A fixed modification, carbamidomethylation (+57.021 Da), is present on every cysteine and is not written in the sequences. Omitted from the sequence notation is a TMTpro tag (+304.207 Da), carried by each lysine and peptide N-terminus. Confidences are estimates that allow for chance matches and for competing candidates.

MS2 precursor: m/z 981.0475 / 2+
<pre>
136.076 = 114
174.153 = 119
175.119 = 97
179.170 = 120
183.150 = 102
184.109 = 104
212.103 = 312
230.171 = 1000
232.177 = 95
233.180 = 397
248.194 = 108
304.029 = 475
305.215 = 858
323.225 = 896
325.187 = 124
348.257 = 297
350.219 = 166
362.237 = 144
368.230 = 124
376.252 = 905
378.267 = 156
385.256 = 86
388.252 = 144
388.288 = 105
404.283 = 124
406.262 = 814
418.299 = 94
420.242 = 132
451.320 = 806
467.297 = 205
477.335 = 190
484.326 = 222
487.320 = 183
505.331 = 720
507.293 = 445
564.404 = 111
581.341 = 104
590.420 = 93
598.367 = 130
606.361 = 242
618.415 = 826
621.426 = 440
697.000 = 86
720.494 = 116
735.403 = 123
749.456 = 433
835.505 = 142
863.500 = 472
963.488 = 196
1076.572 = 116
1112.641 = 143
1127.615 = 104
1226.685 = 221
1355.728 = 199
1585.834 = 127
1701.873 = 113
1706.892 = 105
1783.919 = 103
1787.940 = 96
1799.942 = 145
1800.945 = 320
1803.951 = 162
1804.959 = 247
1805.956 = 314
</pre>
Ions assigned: y4 (484.326) | y5 +N (598.367) | y11 (1112.641) | y12 +N (1226.685) | y13 +E (1355.728) | y15 +MV (1585.834) | b1 +A (376.252) | b2 +M (507.293) | b3 +V (606.361) | b4 +E (735.403) | b7 +NGG (963.488) | b8 +L (1076.572) | y4-NH3 (467.297) | y5-NH3 (581.341) | a1 (348.257) | internal NPL (325.187) | intact tag (305.215)
First choice: AMVENGGLVTSNPLRV
Match confidence: very high
Mods: only the fixed ones | Intensity explained: 27% | Bond coverage: 9 of 15 | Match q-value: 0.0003 | Neutral mass: 1960.080 Da | Order taken from the database: V9-S11, P13-V16

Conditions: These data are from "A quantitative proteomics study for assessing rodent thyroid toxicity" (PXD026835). Sampled organism(s): Rattus norvegicus. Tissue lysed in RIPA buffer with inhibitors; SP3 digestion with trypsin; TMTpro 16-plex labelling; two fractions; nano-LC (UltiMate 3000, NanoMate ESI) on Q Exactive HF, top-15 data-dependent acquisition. Recorded for this sample: strain: Wistar (RjHan:WI), male; material: liver; fraction: 1. Digestion enzyme: trypsin. Which instrument and fragmentation? Q Exactive HF and HCD.